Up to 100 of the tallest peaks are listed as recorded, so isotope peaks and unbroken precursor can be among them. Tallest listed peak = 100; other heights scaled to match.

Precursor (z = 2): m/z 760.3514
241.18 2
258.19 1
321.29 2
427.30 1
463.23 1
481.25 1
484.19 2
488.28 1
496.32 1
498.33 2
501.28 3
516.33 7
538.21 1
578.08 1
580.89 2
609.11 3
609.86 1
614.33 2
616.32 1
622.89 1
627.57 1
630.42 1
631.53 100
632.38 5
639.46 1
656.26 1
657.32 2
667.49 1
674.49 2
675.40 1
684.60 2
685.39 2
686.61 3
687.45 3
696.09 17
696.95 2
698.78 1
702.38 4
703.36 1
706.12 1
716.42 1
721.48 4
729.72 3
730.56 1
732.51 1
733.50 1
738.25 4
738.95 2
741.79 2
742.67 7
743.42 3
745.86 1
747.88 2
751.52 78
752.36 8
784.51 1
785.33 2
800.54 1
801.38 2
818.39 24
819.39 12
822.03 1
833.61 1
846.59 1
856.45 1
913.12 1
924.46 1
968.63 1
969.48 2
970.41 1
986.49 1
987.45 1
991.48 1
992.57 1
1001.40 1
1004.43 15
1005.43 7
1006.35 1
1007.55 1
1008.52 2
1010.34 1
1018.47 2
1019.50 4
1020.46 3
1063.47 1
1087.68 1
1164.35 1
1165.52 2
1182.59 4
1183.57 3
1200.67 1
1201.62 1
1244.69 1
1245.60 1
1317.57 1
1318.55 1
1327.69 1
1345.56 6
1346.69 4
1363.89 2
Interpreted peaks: 501.28 is y3 | 721.48 is y5 | 818.39 is y6 | 1004.43 is y7 | 631.53 is y9²⁺ | 696.09 is y10²⁺ | 516.33 is b4 | 702.38 is b5 | 1019.50 is b8 | 1182.59 is b9 | 1345.56 is b10 | 484.19 is y3-NH3 | 751.52 is prec-H2O²⁺ | 819.39 is y6 iso1 | 1005.43 is y7 iso1 | 1020.46 is b8 iso1 | 1183.57 is b9 iso1 | 1346.69 is b10 iso1
Best candidate: EETRWPGYYYR
P(correct): 0.99
Next best: none
Calculated monoisotopic mass: 1518.6892 Da | Precursor error: -0.6 ppm | Intensity explained: 69% | Bonds covered: 8 of 10 | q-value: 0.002 | Precursor neutral mass: 1518.688 Da | Residues whose order the peaks leave open: T3-R4, G7-Y8

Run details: Species in the dataset: Bathymodiolus thermophilus and Bathymodiolus azoricus. Enzymatic digestion was performed using trypsin. Fragments were measured at unit resolution, so match them within 0.5 m/z.